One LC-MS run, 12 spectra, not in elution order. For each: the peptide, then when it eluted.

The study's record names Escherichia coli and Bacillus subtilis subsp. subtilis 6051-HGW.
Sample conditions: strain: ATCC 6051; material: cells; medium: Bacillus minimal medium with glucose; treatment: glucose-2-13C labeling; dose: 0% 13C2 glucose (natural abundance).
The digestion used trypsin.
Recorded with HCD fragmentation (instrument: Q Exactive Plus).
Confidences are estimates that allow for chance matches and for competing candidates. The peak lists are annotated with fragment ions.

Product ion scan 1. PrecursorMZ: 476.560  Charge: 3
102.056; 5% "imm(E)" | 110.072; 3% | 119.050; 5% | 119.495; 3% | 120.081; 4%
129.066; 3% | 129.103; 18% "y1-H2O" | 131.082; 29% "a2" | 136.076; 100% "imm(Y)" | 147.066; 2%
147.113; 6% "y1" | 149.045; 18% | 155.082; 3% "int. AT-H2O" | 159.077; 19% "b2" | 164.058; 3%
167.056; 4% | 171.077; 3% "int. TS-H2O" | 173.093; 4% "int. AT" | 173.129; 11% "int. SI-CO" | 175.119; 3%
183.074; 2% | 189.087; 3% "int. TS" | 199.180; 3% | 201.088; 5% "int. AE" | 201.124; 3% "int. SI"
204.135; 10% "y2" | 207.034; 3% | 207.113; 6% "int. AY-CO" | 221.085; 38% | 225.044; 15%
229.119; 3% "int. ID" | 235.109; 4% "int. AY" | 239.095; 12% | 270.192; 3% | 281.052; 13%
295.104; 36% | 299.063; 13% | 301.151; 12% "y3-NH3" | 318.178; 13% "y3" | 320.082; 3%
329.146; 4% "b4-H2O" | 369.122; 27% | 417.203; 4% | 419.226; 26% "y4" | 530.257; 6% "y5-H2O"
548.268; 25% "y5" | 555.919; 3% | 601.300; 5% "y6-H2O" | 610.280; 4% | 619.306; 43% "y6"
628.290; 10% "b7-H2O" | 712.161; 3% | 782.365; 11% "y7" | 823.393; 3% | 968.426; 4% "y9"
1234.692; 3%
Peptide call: SATSIDAYAETNGK 0.99
Retention time: 51.9 min

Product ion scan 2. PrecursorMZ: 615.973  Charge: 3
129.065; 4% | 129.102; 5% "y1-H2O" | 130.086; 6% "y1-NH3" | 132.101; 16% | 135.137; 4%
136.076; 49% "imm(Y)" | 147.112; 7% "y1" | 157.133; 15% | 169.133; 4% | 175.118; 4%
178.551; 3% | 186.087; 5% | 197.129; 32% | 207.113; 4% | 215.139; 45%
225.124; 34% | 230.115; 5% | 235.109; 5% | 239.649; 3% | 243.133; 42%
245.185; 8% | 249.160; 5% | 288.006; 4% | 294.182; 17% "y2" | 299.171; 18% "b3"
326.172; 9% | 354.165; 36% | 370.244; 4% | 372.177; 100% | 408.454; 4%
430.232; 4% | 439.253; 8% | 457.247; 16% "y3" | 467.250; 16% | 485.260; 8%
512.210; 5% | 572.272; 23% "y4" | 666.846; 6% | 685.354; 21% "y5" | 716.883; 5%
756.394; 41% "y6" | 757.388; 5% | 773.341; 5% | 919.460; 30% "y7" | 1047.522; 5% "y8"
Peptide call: LGQVNGETQYALDYFK 0.99
Retention time: 86.9 min

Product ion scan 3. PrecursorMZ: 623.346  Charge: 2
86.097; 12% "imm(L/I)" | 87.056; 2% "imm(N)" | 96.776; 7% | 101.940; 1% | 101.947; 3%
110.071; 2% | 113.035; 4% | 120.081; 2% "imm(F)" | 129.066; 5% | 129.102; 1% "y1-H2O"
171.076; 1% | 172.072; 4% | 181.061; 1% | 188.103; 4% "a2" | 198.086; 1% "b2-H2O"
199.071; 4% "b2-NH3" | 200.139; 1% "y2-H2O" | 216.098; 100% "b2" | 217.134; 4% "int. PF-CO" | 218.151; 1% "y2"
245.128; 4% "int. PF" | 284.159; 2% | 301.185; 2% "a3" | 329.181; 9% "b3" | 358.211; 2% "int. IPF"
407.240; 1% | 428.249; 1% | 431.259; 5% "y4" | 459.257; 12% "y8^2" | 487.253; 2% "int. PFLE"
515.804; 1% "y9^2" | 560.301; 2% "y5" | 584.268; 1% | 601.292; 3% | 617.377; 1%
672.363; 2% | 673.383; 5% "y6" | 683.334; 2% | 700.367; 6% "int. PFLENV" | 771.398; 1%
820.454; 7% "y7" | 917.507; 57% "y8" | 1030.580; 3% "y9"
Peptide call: TNIPFLENVAK 0.99
Retention time: 85.5 min

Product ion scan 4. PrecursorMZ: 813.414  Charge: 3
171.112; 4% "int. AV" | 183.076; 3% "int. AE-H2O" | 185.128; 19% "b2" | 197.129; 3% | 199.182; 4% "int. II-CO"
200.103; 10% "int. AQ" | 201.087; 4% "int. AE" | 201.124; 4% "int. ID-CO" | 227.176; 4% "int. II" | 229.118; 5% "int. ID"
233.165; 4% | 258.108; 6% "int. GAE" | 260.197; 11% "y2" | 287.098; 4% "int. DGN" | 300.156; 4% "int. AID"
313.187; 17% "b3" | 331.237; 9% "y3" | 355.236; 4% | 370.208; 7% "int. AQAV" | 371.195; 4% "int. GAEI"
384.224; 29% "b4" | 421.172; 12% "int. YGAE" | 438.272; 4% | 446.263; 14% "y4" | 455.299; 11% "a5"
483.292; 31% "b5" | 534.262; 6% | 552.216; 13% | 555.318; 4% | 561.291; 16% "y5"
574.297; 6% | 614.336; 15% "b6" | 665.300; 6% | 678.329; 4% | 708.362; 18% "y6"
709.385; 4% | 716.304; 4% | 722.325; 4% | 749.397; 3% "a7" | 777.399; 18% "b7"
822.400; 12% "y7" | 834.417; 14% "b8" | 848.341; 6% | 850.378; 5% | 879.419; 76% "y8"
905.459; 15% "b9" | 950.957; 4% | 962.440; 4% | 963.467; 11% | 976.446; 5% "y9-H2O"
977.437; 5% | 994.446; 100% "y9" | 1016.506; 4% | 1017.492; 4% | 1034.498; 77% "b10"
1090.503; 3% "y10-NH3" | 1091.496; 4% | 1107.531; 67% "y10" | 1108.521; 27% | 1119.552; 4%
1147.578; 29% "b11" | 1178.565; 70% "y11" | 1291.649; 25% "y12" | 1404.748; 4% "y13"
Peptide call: LAQAVMYGAEIIAIDGNFDDALK 0.99
Retention time: 116.3 min

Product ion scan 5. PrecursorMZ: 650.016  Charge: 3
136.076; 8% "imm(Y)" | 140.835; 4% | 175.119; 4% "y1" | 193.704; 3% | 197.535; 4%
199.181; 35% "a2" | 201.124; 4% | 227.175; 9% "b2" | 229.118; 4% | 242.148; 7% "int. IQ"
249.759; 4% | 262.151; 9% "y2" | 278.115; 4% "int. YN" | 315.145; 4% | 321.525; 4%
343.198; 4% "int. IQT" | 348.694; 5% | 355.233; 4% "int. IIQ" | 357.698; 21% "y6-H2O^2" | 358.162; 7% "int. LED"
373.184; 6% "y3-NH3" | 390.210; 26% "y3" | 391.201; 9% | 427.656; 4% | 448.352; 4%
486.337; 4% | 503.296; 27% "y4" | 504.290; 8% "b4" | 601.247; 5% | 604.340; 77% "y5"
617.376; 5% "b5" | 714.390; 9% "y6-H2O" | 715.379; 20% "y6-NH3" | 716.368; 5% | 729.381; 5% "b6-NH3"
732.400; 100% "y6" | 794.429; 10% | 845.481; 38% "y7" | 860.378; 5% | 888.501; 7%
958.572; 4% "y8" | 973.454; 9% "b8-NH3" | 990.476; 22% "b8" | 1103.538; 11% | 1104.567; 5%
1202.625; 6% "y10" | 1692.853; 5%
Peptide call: LIYNLEDEIIQTLQSR 0.99
Retention time: 116.0 min

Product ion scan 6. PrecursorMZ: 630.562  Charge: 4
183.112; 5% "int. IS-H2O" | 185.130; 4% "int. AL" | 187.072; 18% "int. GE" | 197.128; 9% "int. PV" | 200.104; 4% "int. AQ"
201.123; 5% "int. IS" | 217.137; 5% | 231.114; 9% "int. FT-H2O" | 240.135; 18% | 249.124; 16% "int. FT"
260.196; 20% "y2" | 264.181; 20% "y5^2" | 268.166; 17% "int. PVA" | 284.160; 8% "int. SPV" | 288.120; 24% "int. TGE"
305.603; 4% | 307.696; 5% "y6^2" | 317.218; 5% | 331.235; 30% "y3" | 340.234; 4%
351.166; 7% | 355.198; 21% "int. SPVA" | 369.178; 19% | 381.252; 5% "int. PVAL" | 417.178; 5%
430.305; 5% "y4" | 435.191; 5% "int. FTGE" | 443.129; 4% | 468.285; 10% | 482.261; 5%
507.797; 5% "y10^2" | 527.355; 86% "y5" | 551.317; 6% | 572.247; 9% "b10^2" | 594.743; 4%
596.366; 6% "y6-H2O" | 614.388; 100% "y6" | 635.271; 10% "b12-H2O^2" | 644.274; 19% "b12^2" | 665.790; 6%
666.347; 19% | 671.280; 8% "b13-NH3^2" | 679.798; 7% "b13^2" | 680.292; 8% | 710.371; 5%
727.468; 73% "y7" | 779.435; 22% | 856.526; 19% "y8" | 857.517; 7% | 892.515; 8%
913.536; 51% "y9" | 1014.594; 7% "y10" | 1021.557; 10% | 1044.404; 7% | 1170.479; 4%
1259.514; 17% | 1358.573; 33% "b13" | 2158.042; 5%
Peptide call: VGAQNMHFEESGAFTGEISPVALK 0.99
Retention time: 83.3 min

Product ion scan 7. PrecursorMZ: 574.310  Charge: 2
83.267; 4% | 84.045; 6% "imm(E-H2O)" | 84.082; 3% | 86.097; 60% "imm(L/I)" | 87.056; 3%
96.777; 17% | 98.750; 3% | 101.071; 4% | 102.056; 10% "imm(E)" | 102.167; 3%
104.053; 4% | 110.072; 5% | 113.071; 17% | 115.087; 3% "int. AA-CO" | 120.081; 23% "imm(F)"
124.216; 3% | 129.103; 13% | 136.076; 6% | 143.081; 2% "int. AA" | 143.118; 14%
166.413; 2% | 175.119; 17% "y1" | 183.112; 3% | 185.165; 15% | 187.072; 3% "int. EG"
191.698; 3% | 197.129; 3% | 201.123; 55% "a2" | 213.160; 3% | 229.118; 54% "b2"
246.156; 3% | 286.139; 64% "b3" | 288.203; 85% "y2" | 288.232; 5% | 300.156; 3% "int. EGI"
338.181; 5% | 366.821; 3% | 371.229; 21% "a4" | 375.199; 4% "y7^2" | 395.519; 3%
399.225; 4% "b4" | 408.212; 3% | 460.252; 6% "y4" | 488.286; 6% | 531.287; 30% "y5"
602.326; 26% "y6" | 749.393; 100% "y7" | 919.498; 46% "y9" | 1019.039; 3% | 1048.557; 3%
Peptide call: VEGIFAAGDIR 0.99
Retention time: 74.6 min

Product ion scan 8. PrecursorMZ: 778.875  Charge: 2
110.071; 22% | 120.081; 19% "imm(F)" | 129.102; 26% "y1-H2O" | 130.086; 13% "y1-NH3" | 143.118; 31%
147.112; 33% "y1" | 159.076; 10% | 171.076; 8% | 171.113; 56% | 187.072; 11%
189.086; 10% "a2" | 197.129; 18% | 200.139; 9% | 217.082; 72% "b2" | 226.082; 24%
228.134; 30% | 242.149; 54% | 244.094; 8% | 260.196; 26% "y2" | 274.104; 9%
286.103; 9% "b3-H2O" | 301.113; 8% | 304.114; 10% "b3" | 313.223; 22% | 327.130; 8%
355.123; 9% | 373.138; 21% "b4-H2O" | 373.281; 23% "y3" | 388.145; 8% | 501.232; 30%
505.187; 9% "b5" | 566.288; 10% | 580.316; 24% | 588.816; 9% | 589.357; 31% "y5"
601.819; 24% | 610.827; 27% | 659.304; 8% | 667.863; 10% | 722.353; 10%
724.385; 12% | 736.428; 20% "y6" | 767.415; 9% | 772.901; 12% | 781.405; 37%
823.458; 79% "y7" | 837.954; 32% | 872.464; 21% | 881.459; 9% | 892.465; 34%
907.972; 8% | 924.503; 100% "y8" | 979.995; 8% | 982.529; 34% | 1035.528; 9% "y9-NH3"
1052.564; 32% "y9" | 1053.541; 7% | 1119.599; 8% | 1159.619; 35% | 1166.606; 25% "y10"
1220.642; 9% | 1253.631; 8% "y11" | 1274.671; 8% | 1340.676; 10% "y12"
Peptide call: TDSSNQTSFSELLK 0.99
Retention time: 77.0 min

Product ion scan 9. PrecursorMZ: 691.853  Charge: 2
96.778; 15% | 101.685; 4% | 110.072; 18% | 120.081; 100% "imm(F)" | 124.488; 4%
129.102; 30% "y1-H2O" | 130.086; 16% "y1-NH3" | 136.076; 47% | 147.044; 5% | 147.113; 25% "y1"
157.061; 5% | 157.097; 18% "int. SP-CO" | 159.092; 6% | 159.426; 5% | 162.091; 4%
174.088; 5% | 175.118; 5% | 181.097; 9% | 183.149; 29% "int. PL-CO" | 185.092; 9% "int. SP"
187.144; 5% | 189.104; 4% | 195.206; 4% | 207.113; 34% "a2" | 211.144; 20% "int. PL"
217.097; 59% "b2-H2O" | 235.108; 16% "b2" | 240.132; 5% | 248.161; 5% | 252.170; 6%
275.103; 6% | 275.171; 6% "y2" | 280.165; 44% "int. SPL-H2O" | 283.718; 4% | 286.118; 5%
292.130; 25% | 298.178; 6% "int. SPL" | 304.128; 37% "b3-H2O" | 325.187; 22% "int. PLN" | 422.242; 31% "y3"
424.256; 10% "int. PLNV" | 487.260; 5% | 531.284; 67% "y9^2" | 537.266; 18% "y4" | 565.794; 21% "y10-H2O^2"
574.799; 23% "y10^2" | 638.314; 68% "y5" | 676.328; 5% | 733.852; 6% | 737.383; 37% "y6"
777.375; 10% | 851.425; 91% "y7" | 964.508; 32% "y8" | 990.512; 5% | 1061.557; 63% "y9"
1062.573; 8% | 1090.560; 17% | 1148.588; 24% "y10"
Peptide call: FSSPLNVTDFQK 0.99
Retention time: 80.7 min

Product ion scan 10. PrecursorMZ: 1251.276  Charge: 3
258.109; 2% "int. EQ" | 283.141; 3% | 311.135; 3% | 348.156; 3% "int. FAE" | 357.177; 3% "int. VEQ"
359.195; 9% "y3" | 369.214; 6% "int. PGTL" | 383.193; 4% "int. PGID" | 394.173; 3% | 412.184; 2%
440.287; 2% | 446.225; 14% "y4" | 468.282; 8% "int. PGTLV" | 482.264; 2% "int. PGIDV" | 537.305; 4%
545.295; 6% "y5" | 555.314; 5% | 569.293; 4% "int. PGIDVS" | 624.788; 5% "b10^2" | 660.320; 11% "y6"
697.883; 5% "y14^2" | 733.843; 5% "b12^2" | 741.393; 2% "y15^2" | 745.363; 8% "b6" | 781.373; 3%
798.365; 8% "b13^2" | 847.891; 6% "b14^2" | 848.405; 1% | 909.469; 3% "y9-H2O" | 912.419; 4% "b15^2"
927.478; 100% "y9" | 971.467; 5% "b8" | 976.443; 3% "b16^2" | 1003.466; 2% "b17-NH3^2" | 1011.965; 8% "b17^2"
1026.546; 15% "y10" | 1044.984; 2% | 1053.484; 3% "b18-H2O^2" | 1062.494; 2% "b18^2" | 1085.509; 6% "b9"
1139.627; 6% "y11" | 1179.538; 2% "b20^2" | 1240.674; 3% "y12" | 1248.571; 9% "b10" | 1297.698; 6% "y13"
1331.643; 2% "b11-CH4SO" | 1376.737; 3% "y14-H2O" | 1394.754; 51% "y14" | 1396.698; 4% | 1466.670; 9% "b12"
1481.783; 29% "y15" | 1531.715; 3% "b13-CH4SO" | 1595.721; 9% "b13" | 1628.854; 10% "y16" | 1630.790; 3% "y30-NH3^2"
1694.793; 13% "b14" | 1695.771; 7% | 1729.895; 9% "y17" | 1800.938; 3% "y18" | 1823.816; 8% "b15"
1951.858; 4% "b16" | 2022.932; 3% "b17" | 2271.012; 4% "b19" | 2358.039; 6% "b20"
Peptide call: M[+15.9949]VLDRNPENYFAEVEQATFSPGTLVPGIDVSPDK 0.99
Retention time: 114.9 min

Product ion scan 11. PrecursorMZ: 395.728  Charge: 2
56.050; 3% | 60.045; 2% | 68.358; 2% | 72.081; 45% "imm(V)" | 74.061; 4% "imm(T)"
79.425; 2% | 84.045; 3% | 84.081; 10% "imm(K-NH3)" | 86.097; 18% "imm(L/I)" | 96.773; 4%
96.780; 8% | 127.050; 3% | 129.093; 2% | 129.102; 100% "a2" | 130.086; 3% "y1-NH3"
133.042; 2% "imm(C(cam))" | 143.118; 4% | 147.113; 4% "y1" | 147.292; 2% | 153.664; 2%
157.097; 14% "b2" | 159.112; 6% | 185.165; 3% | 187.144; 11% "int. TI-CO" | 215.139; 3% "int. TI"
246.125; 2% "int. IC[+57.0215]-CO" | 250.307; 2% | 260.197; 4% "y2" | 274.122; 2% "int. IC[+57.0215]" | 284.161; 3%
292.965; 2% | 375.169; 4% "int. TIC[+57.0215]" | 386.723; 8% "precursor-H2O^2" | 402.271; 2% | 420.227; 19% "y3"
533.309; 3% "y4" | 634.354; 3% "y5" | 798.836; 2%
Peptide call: GVTIC[+57.0215]IK 0.98
Retention time: 54.6 min

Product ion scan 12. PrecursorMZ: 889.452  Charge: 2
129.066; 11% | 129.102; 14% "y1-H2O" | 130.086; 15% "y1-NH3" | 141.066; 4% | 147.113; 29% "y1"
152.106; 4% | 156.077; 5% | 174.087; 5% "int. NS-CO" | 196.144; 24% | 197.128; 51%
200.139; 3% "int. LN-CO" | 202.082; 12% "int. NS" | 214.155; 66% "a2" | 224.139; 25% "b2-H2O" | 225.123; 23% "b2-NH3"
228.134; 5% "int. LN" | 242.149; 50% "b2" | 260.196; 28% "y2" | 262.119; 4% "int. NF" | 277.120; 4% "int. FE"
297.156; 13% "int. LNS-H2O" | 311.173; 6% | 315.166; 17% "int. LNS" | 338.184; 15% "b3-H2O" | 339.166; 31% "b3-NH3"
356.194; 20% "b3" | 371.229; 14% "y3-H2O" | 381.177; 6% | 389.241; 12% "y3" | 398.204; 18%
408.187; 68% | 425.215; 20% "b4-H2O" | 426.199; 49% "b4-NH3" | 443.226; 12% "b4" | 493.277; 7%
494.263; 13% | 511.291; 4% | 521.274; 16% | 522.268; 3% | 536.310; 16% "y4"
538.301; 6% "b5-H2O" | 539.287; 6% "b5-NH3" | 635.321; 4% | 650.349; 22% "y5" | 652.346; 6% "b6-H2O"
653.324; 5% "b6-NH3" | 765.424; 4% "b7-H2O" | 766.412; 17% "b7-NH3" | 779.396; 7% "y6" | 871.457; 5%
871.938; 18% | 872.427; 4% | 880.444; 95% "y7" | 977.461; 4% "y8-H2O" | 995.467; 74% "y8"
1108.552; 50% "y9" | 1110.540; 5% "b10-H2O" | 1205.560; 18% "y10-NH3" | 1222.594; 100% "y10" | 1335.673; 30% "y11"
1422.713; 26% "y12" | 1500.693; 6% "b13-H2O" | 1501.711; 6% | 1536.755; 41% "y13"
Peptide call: QLNSLNLDTENFEIK 0.99
Retention time: 87.4 min